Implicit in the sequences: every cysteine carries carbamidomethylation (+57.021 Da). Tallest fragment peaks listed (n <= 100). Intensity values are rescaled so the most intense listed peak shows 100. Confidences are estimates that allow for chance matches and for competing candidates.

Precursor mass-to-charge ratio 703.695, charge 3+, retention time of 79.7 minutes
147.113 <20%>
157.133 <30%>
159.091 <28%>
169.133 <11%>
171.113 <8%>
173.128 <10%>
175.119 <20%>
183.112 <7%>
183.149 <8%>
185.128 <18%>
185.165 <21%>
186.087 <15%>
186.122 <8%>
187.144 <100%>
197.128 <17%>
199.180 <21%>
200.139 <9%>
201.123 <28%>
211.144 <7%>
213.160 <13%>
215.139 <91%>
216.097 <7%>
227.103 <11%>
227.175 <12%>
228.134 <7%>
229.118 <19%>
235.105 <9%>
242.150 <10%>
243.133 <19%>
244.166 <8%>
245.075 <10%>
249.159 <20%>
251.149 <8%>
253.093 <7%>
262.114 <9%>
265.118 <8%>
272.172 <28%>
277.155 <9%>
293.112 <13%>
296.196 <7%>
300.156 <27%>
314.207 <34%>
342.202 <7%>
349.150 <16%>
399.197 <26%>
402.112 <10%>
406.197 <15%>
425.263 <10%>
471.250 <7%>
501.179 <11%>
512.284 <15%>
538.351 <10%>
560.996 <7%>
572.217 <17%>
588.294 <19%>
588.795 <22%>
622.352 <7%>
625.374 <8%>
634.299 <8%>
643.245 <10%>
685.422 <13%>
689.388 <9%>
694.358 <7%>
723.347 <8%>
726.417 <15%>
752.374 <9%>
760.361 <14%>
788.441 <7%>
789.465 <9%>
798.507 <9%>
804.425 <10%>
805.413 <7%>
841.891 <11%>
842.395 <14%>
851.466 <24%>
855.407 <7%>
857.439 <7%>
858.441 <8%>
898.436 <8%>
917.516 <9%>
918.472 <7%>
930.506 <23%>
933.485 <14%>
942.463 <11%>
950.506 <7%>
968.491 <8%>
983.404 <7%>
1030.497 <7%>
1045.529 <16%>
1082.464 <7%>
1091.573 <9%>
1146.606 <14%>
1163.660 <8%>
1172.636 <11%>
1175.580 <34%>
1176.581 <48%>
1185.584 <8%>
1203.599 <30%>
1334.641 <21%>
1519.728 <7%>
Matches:
1. TLVLYGQMGTDGFTLLHDK (prob. 0.99)
Calculated mass: 2108.0612 Da
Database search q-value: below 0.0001
Precursor neutral mass: 2108.063 Da
Residues whose order the peaks leave open: T1-L2, G6-Q7, G9-T10, G12-F13, H17-D18
Marked peaks: 147.113 y_1, 187.144 a_2, 197.128 b_2-H2O, 215.139 b_2, 296.196 b_3-H2O, 314.207 b_3, 349.150 internal YGQ, 399.197 y_3, 512.284 y_4, 625.374 y_5, 723.347 y_13-NH3(2+), 726.417 y_6, 760.361 y_14(2+), 841.891 y_15(2+), 842.395 y_15(2+) iso1, 898.436 y_16(2+), 930.506 y_8, 1045.529 y_9, 1185.584 y_11-H2O, 1203.599 y_11, 1334.641 y_12, 1519.728 y_14

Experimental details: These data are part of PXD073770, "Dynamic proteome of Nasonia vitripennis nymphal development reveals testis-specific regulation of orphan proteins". The sample was prepared from Nasonia vitripennis. The enzyme used for digestion was trypsin. Instrument used: Q Exactive HF.